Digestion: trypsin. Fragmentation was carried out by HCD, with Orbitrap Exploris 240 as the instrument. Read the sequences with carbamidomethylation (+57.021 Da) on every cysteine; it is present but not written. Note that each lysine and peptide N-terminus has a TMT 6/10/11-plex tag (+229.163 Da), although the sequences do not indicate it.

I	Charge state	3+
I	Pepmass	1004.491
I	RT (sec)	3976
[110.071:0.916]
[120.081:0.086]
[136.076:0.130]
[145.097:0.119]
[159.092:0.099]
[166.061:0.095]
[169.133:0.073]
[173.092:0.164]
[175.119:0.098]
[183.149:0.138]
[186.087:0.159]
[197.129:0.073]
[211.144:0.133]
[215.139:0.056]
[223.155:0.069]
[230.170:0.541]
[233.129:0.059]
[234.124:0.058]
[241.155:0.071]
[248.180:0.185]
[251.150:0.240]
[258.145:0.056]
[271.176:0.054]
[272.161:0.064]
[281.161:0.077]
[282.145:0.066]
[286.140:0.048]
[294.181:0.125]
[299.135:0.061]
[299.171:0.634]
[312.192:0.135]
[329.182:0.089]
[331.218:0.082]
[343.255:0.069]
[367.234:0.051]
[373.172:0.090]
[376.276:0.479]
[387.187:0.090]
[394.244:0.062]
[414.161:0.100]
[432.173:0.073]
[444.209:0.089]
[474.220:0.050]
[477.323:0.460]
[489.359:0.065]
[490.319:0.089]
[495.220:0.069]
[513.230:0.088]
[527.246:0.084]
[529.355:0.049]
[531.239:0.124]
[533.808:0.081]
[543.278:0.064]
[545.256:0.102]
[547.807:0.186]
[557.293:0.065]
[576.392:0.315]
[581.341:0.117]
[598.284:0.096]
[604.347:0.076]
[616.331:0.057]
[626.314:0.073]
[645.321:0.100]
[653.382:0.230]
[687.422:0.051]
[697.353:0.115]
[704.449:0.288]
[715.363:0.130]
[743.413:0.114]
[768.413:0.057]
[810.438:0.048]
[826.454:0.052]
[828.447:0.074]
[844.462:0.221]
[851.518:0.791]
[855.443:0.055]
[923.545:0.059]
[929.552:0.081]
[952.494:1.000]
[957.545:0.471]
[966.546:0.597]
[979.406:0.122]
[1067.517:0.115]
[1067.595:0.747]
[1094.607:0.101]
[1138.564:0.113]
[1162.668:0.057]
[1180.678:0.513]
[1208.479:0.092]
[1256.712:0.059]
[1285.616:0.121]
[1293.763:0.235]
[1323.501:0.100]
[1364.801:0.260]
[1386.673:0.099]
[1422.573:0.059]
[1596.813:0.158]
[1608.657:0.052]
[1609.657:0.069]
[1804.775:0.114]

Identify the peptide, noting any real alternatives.
TPLSDTLHLPVWVDNDGNCAAMAER
Assignment confidence: firm, 99%

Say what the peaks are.
imm H at 110.07; whole tag at 230.17; b7 at 957.55; b6 at 844.46; b8^2 at 547.81; y9 at 979.41; b5 at 743.41; y16 at 1804.78; b8 at 1094.61; y12 at 1323.50; imm W at 159.09; y1 at 175.12; y11 at 1208.48; b1 at 331.22; a7 at 929.55; b9^2 at 604.35; y14 M+1 at 1609.66; y13 at 1422.57; y14 at 1608.66; b6-18 at 826.45

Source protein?
Bifunctional UDP-N-acetylglucosamine 2-epimerase/N-acetylmannosamine kinase (Gne, Q91WG8), residues 502 to 526.

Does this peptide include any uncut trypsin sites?
None.

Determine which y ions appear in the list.
y1, y9, y11, y12, y13, y14 and y16.

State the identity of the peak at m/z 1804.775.
m/z 1804.775 represents y16, namely the last 16 residues (PVWVDNDGNCAAMAER), charge 1+.